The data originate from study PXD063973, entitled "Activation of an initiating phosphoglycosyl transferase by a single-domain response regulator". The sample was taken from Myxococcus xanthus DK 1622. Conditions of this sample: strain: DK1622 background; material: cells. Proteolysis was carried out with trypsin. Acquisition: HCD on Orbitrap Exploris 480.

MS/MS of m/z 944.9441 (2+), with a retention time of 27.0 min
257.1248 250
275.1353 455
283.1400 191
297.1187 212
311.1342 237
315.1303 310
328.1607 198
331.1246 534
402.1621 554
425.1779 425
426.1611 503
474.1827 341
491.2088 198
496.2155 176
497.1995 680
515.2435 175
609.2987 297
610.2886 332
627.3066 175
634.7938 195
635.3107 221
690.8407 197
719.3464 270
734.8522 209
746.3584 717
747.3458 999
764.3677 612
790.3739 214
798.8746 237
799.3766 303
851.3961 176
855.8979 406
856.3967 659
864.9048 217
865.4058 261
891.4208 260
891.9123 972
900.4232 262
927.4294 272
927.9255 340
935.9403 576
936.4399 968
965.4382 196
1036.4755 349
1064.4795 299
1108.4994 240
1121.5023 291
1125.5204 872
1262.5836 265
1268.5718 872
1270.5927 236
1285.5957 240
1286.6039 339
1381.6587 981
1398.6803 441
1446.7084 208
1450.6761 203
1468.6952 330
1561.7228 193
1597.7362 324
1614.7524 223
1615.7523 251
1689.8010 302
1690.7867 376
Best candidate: QAGADAIHPGYGFLSENAA, 0.99
Chemical formula: C83H121N23O28 | Mass error: -0.8 ppm | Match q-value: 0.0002 | Protein: Propionyl-CoA carboxylase, alpha subunit (pccA, Q1DDA2) | Protein positions: 74-92 | Organism: Myxococcus xanthus | Neutral mass: 1887.874 Da | Peptide ends: one end was not made by the enzyme | Order not fixed by the main ion series: Q1-A2, A6-I7, P9-F13, S15-E16
Matched peaks:
257.1248 250 b3
275.1353 455 y3
283.1400 191 ?
297.1187 212 int(ENA-H2O)
311.1342 237 b4-NH3
315.1303 310 int(ENA)
328.1607 198 b4
331.1246 534 int(SEN)
402.1621 554 int(SENA)
425.1779 425 b5-H2O
426.1611 503 b5-NH3
474.1827 341 y5-NH3
491.2088 198 y5
496.2155 176 b6-H2O
497.1995 680 b6-NH3
515.2435 175 ?
609.2987 297 b7-H2O
610.2886 332 b7-NH3
627.3066 175 b7
634.7938 195 b13-NH3++
635.3107 221 ?
690.8407 197 b14-H2O++
719.3464 270 ?
734.8522 209 b15-NH3++
746.3584 717 b8-H2O
747.3458 999 b8-NH3
764.3677 612 b8
790.3739 214 y8-H2O
798.8746 237 b16-H2O++
799.3766 303 b16-NH3++
851.3961 176 ?
855.8979 406 b17-H2O++
856.3967 659 b17-NH3++
864.9048 217 b17++
865.4058 261 b17++ M+1
891.4208 260 b18-H2O++
891.9123 972 b18-NH3++
900.4232 262 b18++
927.4294 272 ?
927.9255 340 ?
935.9403 576 parent-H2O++
936.4399 968 parent-NH3++
965.4382 196 ?
1036.4755 349 ?
1064.4795 299 b11-NH3
1108.4994 240 y11-NH3
1121.5023 291 b12-NH3
1125.5204 872 y11
1262.5836 265 y12
1268.5718 872 b13-NH3
1270.5927 236 ?
1285.5957 240 b13
1286.6039 339 b13 M+1
1381.6587 981 b14-NH3
1398.6803 441 b14
1446.7084 208 y14
1450.6761 203 ?
1468.6952 330 b15-NH3
1561.7228 193 y15
1597.7362 324 b16-NH3
1614.7524 223 b16
1615.7523 251 y16-NH3
1689.8010 302 y17
1690.7867 376 ?